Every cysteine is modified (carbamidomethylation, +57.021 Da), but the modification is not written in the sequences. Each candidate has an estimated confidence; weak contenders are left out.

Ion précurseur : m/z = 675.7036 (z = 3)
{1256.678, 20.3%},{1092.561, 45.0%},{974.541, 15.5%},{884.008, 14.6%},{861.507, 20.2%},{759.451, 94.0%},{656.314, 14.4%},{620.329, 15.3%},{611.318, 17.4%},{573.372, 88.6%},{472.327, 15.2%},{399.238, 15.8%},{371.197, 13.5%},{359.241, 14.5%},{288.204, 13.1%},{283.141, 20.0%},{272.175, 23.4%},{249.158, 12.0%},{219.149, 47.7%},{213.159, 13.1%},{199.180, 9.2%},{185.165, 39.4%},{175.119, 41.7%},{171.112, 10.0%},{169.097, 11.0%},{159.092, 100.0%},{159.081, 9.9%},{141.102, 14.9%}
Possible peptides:
1) IVWLDAAPANNTWTIAIR	99%
Modified residues: none
Theoretical neutral mass: 2024.0843 Da
Precursor error: +2.3 ppm
Bonds covered: 10 of 17
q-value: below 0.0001
Measured neutral mass: 2024.089 Da
Labelled peaks: y1 (175.119), y2 (288.204), y3 (359.241), y4 (472.327), y5 (573.372), y6 (759.451), y8 (974.541), y11 (1256.678), b2 (213.159), b3 (399.238), y11-NH3^2 (620.329), a2 (185.165), internal-AP-CO (141.102), internal-AP (169.097), internal-PAN (283.141), immonium W (159.092)

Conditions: Cleaved with trypsin. Precursors were fragmented using HCD; instrument: Q Exactive HF.